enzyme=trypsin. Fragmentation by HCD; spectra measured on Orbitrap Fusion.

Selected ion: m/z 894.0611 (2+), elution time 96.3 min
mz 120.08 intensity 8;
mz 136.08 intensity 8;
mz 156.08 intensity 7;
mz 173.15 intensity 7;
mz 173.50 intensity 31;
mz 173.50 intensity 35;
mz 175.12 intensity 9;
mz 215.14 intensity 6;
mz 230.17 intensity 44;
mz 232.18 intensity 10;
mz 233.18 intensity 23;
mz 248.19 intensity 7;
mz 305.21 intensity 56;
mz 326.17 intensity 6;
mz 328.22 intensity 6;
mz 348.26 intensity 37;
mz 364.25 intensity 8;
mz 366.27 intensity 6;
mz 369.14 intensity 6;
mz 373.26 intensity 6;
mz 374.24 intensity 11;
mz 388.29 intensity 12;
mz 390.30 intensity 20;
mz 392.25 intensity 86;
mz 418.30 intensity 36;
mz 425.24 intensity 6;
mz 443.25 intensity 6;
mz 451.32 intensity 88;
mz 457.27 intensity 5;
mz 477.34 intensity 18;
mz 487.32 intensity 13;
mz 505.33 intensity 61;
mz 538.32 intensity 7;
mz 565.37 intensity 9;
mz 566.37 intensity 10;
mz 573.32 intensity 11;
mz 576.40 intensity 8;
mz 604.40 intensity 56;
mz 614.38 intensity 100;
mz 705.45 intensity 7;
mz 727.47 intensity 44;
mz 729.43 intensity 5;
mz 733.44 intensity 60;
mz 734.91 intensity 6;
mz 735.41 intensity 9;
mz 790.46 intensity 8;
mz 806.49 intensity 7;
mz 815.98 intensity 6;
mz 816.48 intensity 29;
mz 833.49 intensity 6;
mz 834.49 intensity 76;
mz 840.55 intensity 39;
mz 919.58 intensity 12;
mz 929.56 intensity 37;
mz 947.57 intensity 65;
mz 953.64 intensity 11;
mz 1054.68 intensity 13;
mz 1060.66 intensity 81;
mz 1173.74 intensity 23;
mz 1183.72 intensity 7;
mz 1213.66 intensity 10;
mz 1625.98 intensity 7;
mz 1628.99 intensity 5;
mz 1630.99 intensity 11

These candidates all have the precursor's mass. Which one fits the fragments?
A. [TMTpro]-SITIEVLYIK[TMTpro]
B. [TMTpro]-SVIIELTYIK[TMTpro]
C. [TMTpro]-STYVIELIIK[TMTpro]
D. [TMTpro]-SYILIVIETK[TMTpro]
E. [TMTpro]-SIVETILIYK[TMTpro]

E = [TMTpro]-SIVETILIYK[TMTpro]. Looking at matched b and y ions, we get 7 for A, 6 for B, 2 for C, 2 for D and 15 for E.

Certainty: secure
Matched peaks: y1 451.32; y2 614.38; y3 727.47; y4 840.55; y5 953.64; y6 1054.68; y7 1183.72; b1 392.25; b2 505.33; b3 604.40; b4 733.44; b5 834.49; b6 947.57; b7 1060.66; b8 1173.74; b2-H2O 487.32; b5-H2O 816.48; b6-H2O 929.56; a1 364.25; a2 477.34; a3 576.40; a4 705.45; a5 806.49; a6 919.58; internal TI 215.14; internal TIL 328.22; internal IVET 443.25; internal ETIL 457.27; immonium Y 136.08; intact tag 305.21